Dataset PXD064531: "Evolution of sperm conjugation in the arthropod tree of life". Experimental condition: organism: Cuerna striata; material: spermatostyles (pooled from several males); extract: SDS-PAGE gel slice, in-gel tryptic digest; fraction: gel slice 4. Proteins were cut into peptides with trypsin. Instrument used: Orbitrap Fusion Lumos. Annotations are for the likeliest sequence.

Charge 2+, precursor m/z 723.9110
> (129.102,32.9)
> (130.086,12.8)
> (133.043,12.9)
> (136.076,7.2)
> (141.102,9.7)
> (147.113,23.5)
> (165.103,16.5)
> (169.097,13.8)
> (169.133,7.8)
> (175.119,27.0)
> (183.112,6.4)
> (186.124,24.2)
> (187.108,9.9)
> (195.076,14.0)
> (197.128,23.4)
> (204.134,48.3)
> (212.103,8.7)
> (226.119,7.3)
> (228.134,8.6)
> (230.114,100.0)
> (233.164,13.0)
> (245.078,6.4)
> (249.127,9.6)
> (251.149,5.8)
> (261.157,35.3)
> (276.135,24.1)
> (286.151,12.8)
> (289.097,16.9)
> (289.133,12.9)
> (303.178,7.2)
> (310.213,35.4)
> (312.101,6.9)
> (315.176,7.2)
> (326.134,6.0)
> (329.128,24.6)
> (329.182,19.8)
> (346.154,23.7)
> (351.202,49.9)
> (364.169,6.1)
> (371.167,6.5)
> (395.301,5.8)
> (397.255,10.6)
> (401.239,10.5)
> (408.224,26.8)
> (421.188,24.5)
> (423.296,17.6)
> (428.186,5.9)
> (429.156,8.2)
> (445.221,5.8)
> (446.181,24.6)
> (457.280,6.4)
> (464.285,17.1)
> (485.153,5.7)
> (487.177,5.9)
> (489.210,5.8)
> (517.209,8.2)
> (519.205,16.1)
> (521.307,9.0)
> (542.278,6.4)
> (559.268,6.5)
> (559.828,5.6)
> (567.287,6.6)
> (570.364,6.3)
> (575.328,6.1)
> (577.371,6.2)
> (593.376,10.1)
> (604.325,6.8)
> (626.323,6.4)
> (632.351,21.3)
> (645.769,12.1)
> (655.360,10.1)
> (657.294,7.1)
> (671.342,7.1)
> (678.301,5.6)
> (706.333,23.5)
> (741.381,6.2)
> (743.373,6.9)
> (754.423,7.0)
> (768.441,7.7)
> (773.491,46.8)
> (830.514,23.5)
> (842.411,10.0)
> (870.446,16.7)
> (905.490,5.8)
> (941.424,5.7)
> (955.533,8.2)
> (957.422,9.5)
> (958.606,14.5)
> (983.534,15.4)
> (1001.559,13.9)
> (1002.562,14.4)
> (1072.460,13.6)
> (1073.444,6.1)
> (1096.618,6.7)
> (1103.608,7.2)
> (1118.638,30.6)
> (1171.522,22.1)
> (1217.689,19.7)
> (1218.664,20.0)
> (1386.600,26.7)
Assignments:
129.102: y1-H2O
130.086: y1-NH3
133.043: imm. C(cam)
147.113: y1
186.124: y2-H2O
187.108: y2-NH3
204.134: y2
212.103: b2-H2O
230.114: b2
310.213: PVI internal
329.182: b3
351.202: y3
423.296: PVII internal
445.221: VC[Carbamidomethyl]K[Carbamidomethyl] internal
464.285: y4
489.210: b4
542.278: VC[Carbamidomethyl]K[Carbamidomethyl]P internal
559.828: y9 2+
570.364: PVIIF internal
577.371: y5
773.491: y7
870.446: b7
955.533: a8
958.606: y8
983.534: b8
1096.618: b9
1118.638: y9
Top hit: TQVC[Carbamidomethyl]K[Carbamidomethyl]PVIIFGK
Probability: 0.75
Neutral mass: 1445.807 Da